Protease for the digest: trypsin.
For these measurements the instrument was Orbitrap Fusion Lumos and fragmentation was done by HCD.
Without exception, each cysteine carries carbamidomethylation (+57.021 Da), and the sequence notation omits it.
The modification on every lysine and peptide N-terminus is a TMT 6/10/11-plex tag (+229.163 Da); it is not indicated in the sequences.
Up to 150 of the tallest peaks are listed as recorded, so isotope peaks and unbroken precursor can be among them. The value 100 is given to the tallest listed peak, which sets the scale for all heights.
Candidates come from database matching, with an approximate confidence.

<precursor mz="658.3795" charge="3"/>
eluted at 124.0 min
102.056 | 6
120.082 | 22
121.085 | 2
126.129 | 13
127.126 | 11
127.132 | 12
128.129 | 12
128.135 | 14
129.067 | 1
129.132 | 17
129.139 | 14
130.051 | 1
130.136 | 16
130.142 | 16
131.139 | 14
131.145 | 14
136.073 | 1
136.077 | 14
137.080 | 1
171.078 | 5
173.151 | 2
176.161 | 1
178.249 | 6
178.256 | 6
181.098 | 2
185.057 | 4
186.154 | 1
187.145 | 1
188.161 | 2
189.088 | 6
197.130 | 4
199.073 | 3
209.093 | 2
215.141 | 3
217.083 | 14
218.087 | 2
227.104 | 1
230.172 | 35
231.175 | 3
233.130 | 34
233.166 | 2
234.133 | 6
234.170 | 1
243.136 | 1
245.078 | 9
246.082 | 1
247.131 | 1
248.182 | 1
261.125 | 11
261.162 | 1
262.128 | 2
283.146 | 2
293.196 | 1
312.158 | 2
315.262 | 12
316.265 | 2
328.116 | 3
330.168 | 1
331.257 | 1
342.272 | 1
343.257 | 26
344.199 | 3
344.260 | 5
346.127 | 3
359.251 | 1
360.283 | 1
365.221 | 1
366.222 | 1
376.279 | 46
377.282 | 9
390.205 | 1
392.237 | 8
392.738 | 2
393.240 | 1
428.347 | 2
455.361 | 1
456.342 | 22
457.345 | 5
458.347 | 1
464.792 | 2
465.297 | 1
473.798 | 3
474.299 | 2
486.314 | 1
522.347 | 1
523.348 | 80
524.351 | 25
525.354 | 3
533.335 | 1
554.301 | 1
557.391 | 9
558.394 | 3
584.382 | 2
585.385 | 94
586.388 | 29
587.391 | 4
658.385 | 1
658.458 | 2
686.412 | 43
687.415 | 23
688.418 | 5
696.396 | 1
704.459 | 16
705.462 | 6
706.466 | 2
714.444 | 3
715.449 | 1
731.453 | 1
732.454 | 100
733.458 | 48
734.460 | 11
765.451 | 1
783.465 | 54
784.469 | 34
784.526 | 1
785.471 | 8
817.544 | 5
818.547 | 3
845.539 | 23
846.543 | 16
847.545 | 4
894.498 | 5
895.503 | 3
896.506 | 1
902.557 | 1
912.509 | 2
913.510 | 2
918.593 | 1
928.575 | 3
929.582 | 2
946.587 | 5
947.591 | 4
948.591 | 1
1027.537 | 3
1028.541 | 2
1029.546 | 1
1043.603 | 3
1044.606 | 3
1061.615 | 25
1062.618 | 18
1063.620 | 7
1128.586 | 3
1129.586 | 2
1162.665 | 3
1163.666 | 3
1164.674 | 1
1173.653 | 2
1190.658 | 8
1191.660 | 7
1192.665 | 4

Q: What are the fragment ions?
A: 376.279 is y1; 523.348 is y2; 686.412 is y3; 783.465 is y4; 392.237 is y4++; 912.509 is y5; 1027.537 is y6; 1128.586 is y7; 343.257 is b1; 456.342 is b2; 585.385 is b3; 732.454 is b4; 845.539 is b5; 946.587 is b6; 1061.615 is b7; 1190.658 is b8; 359.251 is y1-NH3; 765.451 is y4-H2O; 894.498 is y5-H2O; 714.444 is b4-H2O; 928.575 is b6-H2O; 1043.603 is b7-H2O; 315.262 is a1; 428.347 is a2; 557.391 is a3; 704.459 is a4; 817.544 is a5; 918.593 is a6; 1162.665 is a8; 187.145 is int. IT-CO; 189.088 is int. TD-CO; 197.130 is int. IT-H2O; 199.073 is int. TD-H2O; 209.093 is int. EP-H2O; 215.141 is int. IT; 217.083 is int. TD; 227.104 is int. EP; 233.130 is int. PY-CO; 233.166 is int. FI-CO; 243.136 is int. LE; 245.078 is int. DE; 261.125 is int. PY; 261.162 is int. FI; 312.158 is int. ITD-H2O; 328.116 is int. TDE-H2O; 330.168 is int. ITD; 346.127 is int. TDE; 390.205 is int. LEF; 102.056 is E immonium; 120.082 is F immonium; 136.077 is Y immonium; 230.172 is intact tag; 126.129 is tag reporter; 127.126 is tag reporter; 127.132 is tag reporter; 128.129 is tag reporter; 128.135 is tag reporter; 129.132 is tag reporter; 129.139 is tag reporter; 130.136 is tag reporter; 130.142 is tag reporter; 131.139 is tag reporter; 131.145 is tag reporter; 121.085 is F immonium isotope; 137.080 is Y immonium isotope; 218.087 is int. TD isotope; 231.175 is intact tag isotope; 234.133 is int. PY-CO isotope; 234.170 is int. FI-CO isotope; 246.082 is int. DE isotope; 262.128 is int. PY isotope; 316.265 is a1 isotope; 344.260 is b1 isotope; 377.282 is y1 isotope; 392.738 is y4++ isotope; 393.240 is y4++ 2nd isotope; 457.345 is b2 isotope; 458.347 is b2 2nd isotope; 524.351 is y2 isotope; 525.354 is y2 2nd isotope; 558.394 is a3 isotope; 586.388 is b3 isotope; 587.391 is b3 2nd isotope; 687.415 is y3 isotope; 688.418 is y3 2nd isotope; 705.462 is a4 isotope; 706.466 is a4 2nd isotope; 715.449 is b4-H2O isotope; 733.458 is b4 isotope; 734.460 is b4 2nd isotope; 784.469 is y4 isotope; 785.471 is y4 2nd isotope; 818.547 is a5 isotope; 846.543 is b5 isotope; 847.545 is b5 2nd isotope; 895.503 is y5-H2O isotope; 896.506 is y5-H2O 2nd isotope; 913.510 is y5 isotope; 929.582 is b6-H2O isotope; 947.591 is b6 isotope; 948.591 is b6 2nd isotope; 1028.541 is y6 isotope; 1029.546 is y6 2nd isotope; 1044.606 is b7-H2O isotope; 1062.618 is b7 isotope; 1063.620 is b7 2nd isotope; 1129.586 is y7 isotope; 1163.666 is a8 isotope; 1164.674 is a8 2nd isotope; 1191.660 is b8 isotope; 1192.665 is b8 2nd isotope

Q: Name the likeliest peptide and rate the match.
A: ILEFITDEPYFK (almost certain)

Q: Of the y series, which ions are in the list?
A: y1, y2, y3, y4, y5, y6 and y7.

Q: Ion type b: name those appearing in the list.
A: b1, b2, b3, b4, b5, b6, b7 and b8.

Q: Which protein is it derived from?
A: Lon protease (lon, B8FVH1), residues 96 to 107.